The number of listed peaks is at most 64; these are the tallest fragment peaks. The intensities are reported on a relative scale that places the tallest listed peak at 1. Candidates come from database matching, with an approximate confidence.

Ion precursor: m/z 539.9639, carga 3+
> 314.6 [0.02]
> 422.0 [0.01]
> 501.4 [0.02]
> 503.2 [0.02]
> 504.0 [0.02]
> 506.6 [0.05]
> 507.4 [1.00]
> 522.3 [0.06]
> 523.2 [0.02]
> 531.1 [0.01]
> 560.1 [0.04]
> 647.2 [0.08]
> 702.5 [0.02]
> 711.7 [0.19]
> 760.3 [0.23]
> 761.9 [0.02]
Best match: VPEC[Propionamide]LYTLPSLRR (90%)
Modifications: propionamide on C4
Precursor mass error: -0.6 ppm
Protein: Protein flightless-1 homolog (Flii, Q9JJ28)
Location: 238-250
Matched peaks: 560.1 = y9++, 647.2 = y10++, 711.7 = y11++, 760.3 = y12++

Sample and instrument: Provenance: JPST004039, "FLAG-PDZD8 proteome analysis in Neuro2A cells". Sample species: Mus musculus. Conditions of this sample: strain: Neuro2A; material: cells; extract: anti-FLAG immunoprecipitate. The protein sample was treated with trypsin for digestion. The instrument in this experiment was LTQ Orbitrap. Fragments were measured at unit resolution, so match them within 0.5 m/z.